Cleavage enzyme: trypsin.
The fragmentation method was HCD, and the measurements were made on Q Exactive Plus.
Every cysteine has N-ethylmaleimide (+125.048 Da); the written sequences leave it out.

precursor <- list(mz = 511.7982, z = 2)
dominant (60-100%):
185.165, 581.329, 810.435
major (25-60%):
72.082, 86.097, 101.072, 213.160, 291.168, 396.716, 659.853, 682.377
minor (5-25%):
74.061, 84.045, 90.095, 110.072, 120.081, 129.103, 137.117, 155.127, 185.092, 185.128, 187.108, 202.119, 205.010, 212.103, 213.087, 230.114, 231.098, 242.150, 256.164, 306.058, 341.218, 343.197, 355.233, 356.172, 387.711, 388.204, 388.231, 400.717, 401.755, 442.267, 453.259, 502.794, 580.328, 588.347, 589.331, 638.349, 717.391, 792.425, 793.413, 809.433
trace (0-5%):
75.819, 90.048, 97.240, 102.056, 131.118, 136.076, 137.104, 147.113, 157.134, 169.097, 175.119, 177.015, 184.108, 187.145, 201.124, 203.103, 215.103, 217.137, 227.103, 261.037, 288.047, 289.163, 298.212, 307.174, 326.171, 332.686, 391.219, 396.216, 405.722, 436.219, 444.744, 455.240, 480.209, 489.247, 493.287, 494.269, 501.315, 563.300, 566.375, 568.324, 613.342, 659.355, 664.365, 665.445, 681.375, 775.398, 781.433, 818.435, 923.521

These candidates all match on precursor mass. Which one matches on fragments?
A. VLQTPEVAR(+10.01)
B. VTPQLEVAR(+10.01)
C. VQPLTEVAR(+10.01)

A

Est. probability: 99%
Assigned peaks: immonium V (72.082), immonium T (74.061), immonium E-H2O (84.045), immonium L/I (86.097), immonium Q (101.072), immonium E (102.056), y1 (185.128), a2 (185.165), int. QT-CO (202.119), int. QT-H2O (212.103), b2 (213.160), int. PE (227.103), int. QT (230.114), int. LQ (242.150), y2 (256.164), y5++ (291.168), int. PEV (326.171), y6-H2O++ (332.686), b3 (341.218), int. LQT (343.197), y3 (355.233), y7-H2O++ (396.716), y7++ (405.722), b4 (442.267), y8-H2O++ (453.259), precursor-H2O++ (502.794), y5 (581.329), y6-H2O (664.365), y6 (682.377), y7-H2O (792.425), y7-NH3 (793.413), y7 (810.435), y8 (923.521)